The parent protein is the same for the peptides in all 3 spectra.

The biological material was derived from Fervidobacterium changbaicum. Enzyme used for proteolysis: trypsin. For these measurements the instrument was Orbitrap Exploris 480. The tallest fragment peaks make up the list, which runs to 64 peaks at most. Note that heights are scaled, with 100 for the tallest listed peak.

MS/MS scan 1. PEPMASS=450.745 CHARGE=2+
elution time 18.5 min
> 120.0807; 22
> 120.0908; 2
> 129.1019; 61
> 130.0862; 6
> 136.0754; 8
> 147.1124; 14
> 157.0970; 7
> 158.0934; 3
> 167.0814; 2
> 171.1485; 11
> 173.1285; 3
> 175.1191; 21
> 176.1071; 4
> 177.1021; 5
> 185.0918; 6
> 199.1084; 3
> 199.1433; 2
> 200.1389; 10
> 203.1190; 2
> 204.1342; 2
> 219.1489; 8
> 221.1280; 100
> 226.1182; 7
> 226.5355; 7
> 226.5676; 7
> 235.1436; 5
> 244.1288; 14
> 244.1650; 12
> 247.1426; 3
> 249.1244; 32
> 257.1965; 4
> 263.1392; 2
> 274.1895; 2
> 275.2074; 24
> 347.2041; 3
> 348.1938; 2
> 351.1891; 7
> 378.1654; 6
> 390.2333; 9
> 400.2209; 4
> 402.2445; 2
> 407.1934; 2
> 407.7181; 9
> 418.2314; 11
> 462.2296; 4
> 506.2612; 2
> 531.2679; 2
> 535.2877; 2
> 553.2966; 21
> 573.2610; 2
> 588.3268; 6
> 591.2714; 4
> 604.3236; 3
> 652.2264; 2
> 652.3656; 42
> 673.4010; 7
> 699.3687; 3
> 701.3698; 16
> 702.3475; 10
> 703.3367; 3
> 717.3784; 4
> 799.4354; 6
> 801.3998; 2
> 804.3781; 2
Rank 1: TFVYDKK (very high, 99%)
Interpreted peaks: 120.08 -> imm. F, 129.10 -> y1-H2O, 130.09 -> y1-NH3, 136.08 -> imm. Y, 147.11 -> y1, 219.15 -> int FV-CO, 221.13 -> a2, 235.14 -> int VY-CO, 244.13 -> int DK, 247.14 -> int FV, 249.12 -> b2, 257.20 -> y2-H2O, 263.14 -> int VY, 275.21 -> y2, 348.19 -> b3, 378.17 -> int VYD, 390.23 -> y3, 400.22 -> y6++, 407.19 -> int YDK, 506.26 -> int VYDK, 535.29 -> y4-H2O, 553.30 -> y4, 652.37 -> y5, 799.44 -> y6

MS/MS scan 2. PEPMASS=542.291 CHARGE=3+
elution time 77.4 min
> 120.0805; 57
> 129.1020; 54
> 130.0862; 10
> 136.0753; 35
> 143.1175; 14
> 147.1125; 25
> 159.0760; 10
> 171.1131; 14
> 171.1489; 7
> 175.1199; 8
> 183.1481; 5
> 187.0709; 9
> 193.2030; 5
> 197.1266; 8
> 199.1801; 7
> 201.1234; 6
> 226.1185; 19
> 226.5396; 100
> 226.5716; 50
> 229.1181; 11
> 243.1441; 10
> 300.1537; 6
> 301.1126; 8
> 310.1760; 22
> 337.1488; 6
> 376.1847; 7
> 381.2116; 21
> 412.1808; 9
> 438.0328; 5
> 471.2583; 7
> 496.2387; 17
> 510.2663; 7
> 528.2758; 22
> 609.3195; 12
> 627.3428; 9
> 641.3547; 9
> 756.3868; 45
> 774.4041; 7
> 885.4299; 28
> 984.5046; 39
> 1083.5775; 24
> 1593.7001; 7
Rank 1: IGENKVVEFLDAYK (very high, 99%)
Interpreted peaks: 120.08 -> imm. F, 129.10 -> y1-H2O, 130.09 -> y1-NH3, 136.08 -> imm. Y, 143.12 -> a2, 147.11 -> y1, 159.08 -> int GE-CO, 171.11 -> b2, 187.07 -> int GE, 201.12 -> int VE-CO, 229.12 -> int VE, 243.14 -> int NK, 300.15 -> b3, 301.11 -> int GEN, 310.18 -> y2, 376.18 -> int VEF, 381.21 -> y3, 471.26 -> int ENKV, 496.24 -> y4, 609.32 -> y5, 641.35 -> b6, 756.39 -> y6, 885.43 -> y7, 984.50 -> y8, 1083.58 -> y9

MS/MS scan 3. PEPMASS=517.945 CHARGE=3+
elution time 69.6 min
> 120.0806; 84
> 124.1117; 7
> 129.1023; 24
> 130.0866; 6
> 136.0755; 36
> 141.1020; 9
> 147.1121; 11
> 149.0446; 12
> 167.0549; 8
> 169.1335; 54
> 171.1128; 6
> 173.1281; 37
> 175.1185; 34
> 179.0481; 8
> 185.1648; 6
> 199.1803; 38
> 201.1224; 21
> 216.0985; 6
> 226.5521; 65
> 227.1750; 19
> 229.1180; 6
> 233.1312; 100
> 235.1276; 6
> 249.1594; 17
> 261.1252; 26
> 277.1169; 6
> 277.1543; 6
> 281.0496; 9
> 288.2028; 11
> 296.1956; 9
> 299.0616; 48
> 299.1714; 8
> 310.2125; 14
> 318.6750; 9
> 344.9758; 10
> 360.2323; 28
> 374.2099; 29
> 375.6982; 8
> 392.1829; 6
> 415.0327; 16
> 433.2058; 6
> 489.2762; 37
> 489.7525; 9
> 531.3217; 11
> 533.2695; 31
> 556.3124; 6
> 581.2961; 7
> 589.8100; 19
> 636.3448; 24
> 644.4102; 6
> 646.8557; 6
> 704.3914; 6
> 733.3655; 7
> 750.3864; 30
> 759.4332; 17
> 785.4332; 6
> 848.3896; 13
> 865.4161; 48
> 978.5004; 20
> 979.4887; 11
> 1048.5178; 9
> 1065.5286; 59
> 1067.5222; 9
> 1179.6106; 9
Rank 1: M(ox)IIISLDNFEGKR (very high, 99%)
Interpreted peaks: 120.08 -> imm. F, 173.13 -> int IS-CO, 175.12 -> y1, 199.18 -> int II-CO, 201.12 -> int IS, 227.18 -> int II, 229.12 -> int LD, 233.13 -> a2, 261.13 -> b2, 277.12 -> int FE, 310.21 -> b3-CH4SO, 318.68 -> y5++, 360.23 -> y3, 374.21 -> b3, 375.70 -> y6++, 433.21 -> y7++, 489.28 -> y4, 489.75 -> y8++, 533.27 -> y9++, 556.31 -> b5-H2O, 581.30 -> y10-NH3++, 589.81 -> y10++, 636.34 -> y5, 733.37 -> y6-NH3, 750.39 -> y6, 848.39 -> y7-NH3, 865.42 -> y7, 978.50 -> y8, 1065.53 -> y9

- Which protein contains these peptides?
  PAS domain S-box protein (CBS1_07025, A0AAE6CEA5).

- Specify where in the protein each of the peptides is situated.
  TFVYDKK (187-193), IGENKVVEFLDAYK (323-336), MIIISLDNFEGKR (371-383).

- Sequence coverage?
  The covered part amounts to 34 of 408 residues (8%).